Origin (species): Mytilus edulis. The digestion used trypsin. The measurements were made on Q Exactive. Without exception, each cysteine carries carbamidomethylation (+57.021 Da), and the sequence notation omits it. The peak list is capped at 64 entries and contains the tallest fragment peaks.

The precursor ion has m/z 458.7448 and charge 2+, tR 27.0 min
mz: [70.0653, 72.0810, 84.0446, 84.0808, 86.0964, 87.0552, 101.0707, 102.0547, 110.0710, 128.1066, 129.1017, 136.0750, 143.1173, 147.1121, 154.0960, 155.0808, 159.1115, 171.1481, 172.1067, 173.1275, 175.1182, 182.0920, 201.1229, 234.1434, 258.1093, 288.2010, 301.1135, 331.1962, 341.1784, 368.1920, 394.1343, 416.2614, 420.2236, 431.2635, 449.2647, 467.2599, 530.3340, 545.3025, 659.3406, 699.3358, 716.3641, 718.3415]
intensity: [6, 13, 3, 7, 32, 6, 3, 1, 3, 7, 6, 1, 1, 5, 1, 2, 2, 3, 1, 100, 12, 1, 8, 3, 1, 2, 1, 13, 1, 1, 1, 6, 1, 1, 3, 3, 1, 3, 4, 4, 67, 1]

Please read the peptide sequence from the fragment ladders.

The neutral mass calculated from the precursor m/z 458.7448 and charge 2+ is 915.475 Da.

With water plus a proton (19.018) as the starting point, the y ladder from the C-terminus reads:
y1 175.1182: +156.1004 = R
y2 288.2010: +113.0828 = L/I
y3 416.2614: +128.0604 = Q
y4 545.3025: +129.0411 = E
y5 659.3406: +114.0381 = N
y6 716.3641: +57.0235 = G
What is left from the last y ion to MH+: 200.12 = maybe L/I + S, or T + V; order not shown

Together the steps give {200.12}GNEQLR, with each open stretch written as its mass. Mass does not tell L from I, so L stands for either.

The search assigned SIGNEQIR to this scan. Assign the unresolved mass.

Gap 200.12 -> SI (200.116)
The whole peptide comes to 915.477 Da, against 915.475 measured.

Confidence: 99%
Annotation: 175.12 (y1), 288.20 (y2), 416.26 (y3), 545.30 (y4), 659.34 (y5), 716.36 (y6), 201.12 (b2), 699.34 (y6-NH3), 173.13 (a2), 258.11 (int. EQ), 301.11 (int. GNE), 84.04 (immonium E-H2O), 86.10 (immonium L/I), 87.06 (immonium N), 101.07 (immonium Q), 102.05 (immonium E)